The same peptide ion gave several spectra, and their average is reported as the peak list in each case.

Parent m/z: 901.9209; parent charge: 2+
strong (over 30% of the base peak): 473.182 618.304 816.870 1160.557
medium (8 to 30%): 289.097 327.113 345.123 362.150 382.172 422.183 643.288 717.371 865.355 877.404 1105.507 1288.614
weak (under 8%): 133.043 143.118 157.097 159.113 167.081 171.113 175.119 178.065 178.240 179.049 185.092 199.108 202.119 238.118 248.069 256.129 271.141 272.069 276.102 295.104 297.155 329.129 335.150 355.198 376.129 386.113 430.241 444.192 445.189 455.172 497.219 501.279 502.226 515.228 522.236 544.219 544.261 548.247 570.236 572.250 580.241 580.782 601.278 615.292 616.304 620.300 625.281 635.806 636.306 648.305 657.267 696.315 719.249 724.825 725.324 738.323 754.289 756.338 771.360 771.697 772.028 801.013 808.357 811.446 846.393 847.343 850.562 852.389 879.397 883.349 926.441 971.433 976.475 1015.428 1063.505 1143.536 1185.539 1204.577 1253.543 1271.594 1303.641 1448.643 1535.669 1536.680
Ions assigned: y1 at 175.119; y2 at 335.150; y3 at 422.183; y5 at 618.304; y6 at 717.371; y7 at 877.404; y8 at 976.475; y9 at 1063.505; y10 at 1160.557; y10++ at 580.782; y11 at 1288.614; y12 at 1448.643; y12++ at 724.825; y13 at 1535.669; y14++ at 816.870; y15++ at 852.389; b2 at 171.113; b4 at 355.198; b5 at 515.228; b6 at 643.288; b9 at 926.441; b11 at 1185.539; y5-NH3 at 601.278; y10-NH3 at 1143.536; y11-NH3 at 1271.594; y11-H2O++ at 635.806; y14-NH3++ at 808.357; b5-H2O at 497.219; b6-H2O at 625.281; a2 at 143.118; a6 at 615.292; PS-CO internal at 157.097; PS-H2O internal at 167.081; PS internal at 185.092; APS-H2O internal at 238.118; SC[+57.0215] internal at 248.069; APS internal at 256.129; C[+57.0215]Q internal at 289.097; PSC[+57.0215]-H2O internal at 327.113; PSC[+57.0215] internal at 345.123; SC[+57.0215]Q internal at 376.129; PSVC[+57.0215] internal at 444.192; PSC[+57.0215]Q internal at 473.182; PSC[+57.0215]QP internal at 570.236; PSC[+57.0215]QPS internal at 657.267; immonium C(cam) at 133.043; a6 iso1 at 616.304; y11-H2O++ iso1 at 636.306; y12++ iso1 at 725.324; y13 iso1 at 1536.680
Putative peptide: VAPSC[+57.0215]QPSVC[+57.0215]VPVSC[+57.0215]R
Match probability: 99%
Elemental formula: C73H123N23O24S3
Calculated mass: 1801.8273 Da
Explained intensity: 74%
Bond coverage: 14 of 15
Source protein: Keratin-associated protein 12-3 (KRTAP12-3, P60328)
Residues: 46-61
Species: Homo sapiens
Residues whose order the peaks leave open: P12-V13

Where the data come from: The sample was prepared from Homo sapiens. The technique used to fragment the peptides was HCD.